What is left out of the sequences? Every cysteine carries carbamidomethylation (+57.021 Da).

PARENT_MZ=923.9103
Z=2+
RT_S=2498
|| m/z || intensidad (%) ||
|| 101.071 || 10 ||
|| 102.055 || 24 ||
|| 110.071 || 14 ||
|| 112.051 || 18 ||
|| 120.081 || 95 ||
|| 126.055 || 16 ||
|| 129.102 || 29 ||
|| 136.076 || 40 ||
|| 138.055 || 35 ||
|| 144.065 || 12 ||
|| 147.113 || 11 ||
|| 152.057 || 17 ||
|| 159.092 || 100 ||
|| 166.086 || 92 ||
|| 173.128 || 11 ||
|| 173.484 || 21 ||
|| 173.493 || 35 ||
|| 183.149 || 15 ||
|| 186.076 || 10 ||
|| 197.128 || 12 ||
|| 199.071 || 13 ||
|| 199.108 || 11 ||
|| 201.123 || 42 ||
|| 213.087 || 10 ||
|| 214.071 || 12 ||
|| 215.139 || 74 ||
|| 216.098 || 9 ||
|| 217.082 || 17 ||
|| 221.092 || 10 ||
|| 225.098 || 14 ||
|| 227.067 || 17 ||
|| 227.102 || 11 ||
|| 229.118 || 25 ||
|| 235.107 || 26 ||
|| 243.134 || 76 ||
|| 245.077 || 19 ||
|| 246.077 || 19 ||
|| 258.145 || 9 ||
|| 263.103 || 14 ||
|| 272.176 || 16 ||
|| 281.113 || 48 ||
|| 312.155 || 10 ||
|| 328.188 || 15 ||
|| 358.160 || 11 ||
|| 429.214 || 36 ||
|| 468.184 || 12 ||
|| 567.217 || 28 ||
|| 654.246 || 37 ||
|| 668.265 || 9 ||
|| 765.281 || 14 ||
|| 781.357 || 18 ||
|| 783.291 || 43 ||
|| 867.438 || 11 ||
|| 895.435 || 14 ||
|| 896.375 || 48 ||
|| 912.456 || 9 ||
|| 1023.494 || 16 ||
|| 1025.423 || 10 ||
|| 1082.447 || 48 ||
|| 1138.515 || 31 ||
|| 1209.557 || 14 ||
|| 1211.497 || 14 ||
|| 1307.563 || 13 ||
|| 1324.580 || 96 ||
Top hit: IEWLESHQDADIEDF
Certainty: near certain, 99%
Modifications: none | Intensity explained: 57% | Bonds covered: 9 of 14 | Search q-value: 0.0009 | Protein: Endoplasmic reticulum chaperone BiP (HSPA5, P11021) | Protein positions: 602-616 | Taxon: Homo sapiens | Cleavage: one end was not made by the enzyme
Assignments: 101.07: imm. Q, 102.06: imm. E, 110.07: imm. H, 120.08: imm. F, 159.09: imm. W, 166.09: y1, 199.07: internal ES-H2O, 201.12: internal DI-CO, 215.14: a2, 217.08: internal ES, 225.10: internal SH, 227.07: internal ED-H2O, 229.12: internal DI, 243.13: b2, 245.08: internal ED, 263.10: y2-H2O, 281.11: y2, 358.16: internal DIE, 429.21: b3, 468.18: internal SHQD, 867.44: a7, 895.44: b7, 1023.49: b8, 1138.52: b9, 1209.56: b10, 1307.56: b11-NH3, 1324.58: b11

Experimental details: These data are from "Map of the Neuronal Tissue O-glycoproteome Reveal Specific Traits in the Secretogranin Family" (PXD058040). Sample species: Homo sapiens. Sample details: strain: SH-SY5Y; material: conditioned culture medium (secretome); genotype: wild type; medium: serum-free RPMI. Protease: trypsin. Peptides were fragmented with HCD and the spectra were recorded on Orbitrap Fusion.